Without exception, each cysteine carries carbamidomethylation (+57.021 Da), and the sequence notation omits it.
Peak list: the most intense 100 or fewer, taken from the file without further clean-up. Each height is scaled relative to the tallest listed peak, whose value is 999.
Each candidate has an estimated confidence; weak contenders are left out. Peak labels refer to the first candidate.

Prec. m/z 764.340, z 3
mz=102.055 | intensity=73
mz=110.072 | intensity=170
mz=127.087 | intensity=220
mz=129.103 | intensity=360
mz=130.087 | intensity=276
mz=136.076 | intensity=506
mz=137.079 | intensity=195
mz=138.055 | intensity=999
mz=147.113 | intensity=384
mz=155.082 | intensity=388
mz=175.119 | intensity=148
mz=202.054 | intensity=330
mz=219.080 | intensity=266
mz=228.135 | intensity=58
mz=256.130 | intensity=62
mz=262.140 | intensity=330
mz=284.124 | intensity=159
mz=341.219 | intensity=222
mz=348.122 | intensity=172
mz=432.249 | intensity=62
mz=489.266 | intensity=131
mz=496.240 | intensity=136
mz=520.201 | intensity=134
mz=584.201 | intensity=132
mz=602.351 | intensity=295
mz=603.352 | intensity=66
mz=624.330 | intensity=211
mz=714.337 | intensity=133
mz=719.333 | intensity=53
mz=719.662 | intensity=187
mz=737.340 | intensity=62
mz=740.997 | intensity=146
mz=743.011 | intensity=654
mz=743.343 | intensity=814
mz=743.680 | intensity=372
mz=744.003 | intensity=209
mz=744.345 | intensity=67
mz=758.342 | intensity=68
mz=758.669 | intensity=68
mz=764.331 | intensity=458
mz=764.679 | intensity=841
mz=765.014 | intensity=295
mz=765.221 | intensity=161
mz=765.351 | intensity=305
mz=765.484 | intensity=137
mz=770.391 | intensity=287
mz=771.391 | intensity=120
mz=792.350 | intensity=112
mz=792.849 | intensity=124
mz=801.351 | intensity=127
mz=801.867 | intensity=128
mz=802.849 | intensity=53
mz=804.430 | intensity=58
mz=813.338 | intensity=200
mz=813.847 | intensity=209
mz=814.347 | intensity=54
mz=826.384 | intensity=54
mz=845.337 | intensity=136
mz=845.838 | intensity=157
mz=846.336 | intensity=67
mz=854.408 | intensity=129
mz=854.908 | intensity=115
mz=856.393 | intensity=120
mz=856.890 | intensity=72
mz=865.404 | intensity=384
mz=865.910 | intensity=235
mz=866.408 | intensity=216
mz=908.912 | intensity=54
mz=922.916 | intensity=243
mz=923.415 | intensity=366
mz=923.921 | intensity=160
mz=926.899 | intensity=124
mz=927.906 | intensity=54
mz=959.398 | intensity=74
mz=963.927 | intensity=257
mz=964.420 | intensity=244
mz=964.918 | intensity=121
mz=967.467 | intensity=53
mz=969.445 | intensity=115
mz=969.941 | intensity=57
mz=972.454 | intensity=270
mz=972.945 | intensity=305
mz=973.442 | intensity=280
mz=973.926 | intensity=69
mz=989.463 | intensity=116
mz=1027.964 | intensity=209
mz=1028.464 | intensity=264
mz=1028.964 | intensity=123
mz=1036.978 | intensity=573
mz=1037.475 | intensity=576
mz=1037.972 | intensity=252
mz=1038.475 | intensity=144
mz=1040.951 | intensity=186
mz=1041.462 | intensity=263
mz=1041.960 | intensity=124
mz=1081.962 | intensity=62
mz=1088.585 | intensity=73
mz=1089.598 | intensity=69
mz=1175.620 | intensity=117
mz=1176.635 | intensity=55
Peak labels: 743.343: precursor-CH4SO+++ 13C | 743.011: precursor-CH4SO+++ | 1037.475: y18++ 13C | 1036.978: y18++ | 136.076: imm Y | 155.082: b2-CH4SO | 865.404: y15++ | 147.113: y1 | 743.680: precursor-CH4SO+++ 13C2 | 923.415: y16++ 13C | 129.103: y1-H2O | 262.140: y2 | 602.351: y6 | 130.087: y1-NH3 | 972.454: y17++ | 219.080: b2 | 1028.464: y18-H2O++ 13C | 963.927: y17-NH3++ | 1037.972: y18++ 13C2 | 964.420: y17-NH3++ 13C | 922.916: y16++ | 865.910: y15++ 13C | 341.219: int IGGL | 866.408: y15++ 13C2 | 1027.964: y18-H2O++ | 348.122: b3 | 923.921: y16++ 13C2 | 284.124: b3-CH4SO | 845.838: b14++ 13C | 1038.475: y18++ 13C3 | 845.337: b14++ | 489.266: y5 | 1028.964: y18-H2O++ 13C2 | 964.918: y17-NH3++ 13C2 | 856.393: y15-H2O++ | 989.463: y9 | 102.055: imm E | 856.890: y15-H2O++ 13C | 758.342: precursor-H2O+++ | 846.336: b14++ 13C2 | 603.352: y6 13C | 432.249: y4 | 228.135: int IGG | 826.384: y8
Hits:
1. AM(ox)EVDERPTEQYSDIGGLDK and a sodium ion in place of a proton (+21.982 Da), position not fixed by the fragments	90%
Species: Homo sapiens | Observed mass: 2289.998 Da

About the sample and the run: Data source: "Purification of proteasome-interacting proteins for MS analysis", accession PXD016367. Derived from Homo sapiens. Sample details: strain: HCT116; material: cells; genotype: PSMD6-EGFP-3xFLAG knock-in (homozygous); treatment: formaldehyde cross-linking 0.2%; extract: anti-FLAG pull-down, FLAG peptide elution. Cleaved with trypsin. These are HCD spectra acquired on Q Exactive.